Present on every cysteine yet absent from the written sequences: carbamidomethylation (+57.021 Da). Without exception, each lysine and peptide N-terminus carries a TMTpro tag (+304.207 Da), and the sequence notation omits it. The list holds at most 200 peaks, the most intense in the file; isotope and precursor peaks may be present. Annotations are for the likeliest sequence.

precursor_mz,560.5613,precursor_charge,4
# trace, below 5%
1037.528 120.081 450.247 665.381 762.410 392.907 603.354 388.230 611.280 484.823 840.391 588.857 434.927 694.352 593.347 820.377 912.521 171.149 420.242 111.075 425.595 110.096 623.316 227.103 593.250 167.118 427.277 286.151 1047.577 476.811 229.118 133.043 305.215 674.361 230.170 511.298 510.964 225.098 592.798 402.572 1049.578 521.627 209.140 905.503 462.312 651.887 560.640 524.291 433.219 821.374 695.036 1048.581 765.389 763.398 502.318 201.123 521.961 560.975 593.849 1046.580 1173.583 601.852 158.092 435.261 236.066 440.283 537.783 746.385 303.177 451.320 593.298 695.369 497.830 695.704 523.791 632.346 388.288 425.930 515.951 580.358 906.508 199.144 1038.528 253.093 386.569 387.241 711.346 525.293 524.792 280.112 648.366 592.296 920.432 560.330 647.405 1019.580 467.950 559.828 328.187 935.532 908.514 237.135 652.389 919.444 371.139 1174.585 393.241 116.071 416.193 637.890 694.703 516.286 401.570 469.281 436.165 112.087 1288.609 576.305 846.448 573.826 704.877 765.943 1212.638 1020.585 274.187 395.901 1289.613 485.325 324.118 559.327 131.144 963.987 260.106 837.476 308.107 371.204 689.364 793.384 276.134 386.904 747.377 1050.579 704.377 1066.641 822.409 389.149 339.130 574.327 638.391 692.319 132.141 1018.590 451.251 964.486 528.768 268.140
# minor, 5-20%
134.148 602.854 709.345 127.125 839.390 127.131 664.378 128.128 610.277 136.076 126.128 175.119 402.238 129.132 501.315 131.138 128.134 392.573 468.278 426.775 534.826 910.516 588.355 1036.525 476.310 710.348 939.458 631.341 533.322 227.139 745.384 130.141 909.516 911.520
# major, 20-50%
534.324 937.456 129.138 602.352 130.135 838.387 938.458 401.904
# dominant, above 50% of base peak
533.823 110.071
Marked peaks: 110.071 = imm(H); 111.075 = imm(H) isotope; 112.087 = imm(R-NH3); 120.081 = imm(F); 126.128 = reporter; 127.125 = reporter; 127.131 = reporter; 128.128 = reporter; 128.134 = reporter; 129.132 = reporter; 129.138 = reporter; 130.135 = reporter; 130.141 = reporter; 131.138 = reporter; 131.144 = reporter; 132.141 = reporter; 133.043 = imm(C(cam)); 134.148 = reporter; 158.092 = y1-NH3; 171.149 = VV-CO internal; 175.119 = y1; 199.144 = VV internal; 201.123 = VE-CO internal; 209.140 = HV-CO internal; 225.098 = DH-CO internal; 229.118 = VE internal; 237.135 = HV internal; 253.093 = DH internal; 260.106 = VC internal; 276.134 = FQ internal; 280.112 = CF-CO internal; 286.151 = y2-NH3; 303.177 = y2; 305.215 = tag ion; 308.107 = CF internal; 328.187 = VVE internal; 371.139 = EVC-H2O internal; 389.149 = EVC internal; 401.904 = b5+++; 402.238 = b5+++ isotope; 402.572 = b5+++ 2nd isotope; 420.242 = b1; 426.775 = b2++; 427.277 = b2++ isotope; 433.219 = y3-NH3; 434.927 = b6+++; 435.261 = b6+++ isotope; 436.165 = CFQ internal; 450.247 = y3; 451.251 = y3 isotope; 467.950 = b7+++; 476.310 = b3++; 476.811 = b3++ isotope; 510.964 = b8+++; 511.298 = b8+++ isotope; 533.823 = b4++; 534.324 = b4++ isotope; 534.826 = b4++ 2nd isotope; 593.250 = y4-NH3; 593.347 = b5-H2O++; 593.849 = b5-H2O++ isotope; 602.352 = b5++; 602.854 = b5++ isotope; 603.354 = b5++ 2nd isotope; 610.277 = y4; 611.280 = y4 isotope; 647.405 = KVD internal; 651.887 = b6++; 652.389 = b6++ isotope; 692.319 = y5-NH3; 709.345 = y5; 710.348 = y5 isotope; 711.346 = y5 2nd isotope; 765.943 = b8++; 820.377 = y6-H2O; 821.374 = y6-H2O isotope; 838.387 = y6; 839.390 = y6 isotope; 840.391 = y6 2nd isotope; 919.444 = y7-H2O; 920.432 = y7-NH3; 937.456 = y7; 938.458 = y7 isotope; 939.458 = y7 2nd isotope; 1036.525 = y8; 1037.528 = y8 isotope; 1038.528 = y8 2nd isotope; 1066.641 = b4; 1173.583 = y9; 1174.585 = y9 isotope; 1288.609 = y10; 1289.613 = y10 isotope
Top candidate: DKVDHVVEVCFQR [confident]
Formula: C86[13C]14H161N23[15N]4O28S
Theoretical neutral mass: 2238.2076 Da
Matched intensity: 75%
Bond coverage: 12 of 12
Source protein: Cullin-4A (Cul4a, Q3TCH7)
Residues the ladder does not order: none

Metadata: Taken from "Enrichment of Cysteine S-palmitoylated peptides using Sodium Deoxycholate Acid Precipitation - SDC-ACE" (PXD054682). The study's record names Acyrthosiphon pisum and Mus musculus. Digestion protease: trypsin. Fragmented by HCD.